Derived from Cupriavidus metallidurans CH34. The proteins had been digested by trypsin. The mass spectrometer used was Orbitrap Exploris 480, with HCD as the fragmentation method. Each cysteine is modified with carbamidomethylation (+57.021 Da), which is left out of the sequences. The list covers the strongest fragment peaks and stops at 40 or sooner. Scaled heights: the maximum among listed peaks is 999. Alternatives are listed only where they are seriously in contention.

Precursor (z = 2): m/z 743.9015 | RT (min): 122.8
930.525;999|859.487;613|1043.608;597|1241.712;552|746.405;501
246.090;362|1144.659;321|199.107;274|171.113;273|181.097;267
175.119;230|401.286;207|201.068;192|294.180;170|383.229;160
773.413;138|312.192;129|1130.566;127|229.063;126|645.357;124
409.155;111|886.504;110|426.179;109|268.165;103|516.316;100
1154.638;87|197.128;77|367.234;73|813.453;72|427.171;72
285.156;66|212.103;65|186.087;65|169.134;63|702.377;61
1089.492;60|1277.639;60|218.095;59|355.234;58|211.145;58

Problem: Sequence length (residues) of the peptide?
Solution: A total of 13 residues.

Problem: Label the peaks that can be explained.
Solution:
internal-PT-CO	171.113
y1	175.119
internal-PT-H2O	181.097
internal-PT	199.107
internal-NP	212.103
a2	218.095
b2-NH3	229.063
b2	246.090
internal-PTL-H2O	294.180
internal-PTL	312.192
internal-PTLA	383.229
y3	401.286
b4-H2O	426.179
y4	516.316
y5	645.357
y6	746.405
y7	859.487
y8	930.525
y9	1043.608
y10	1144.659
y11	1241.712

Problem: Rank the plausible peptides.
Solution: MNPTLALTEDLIR
Conf.: 99%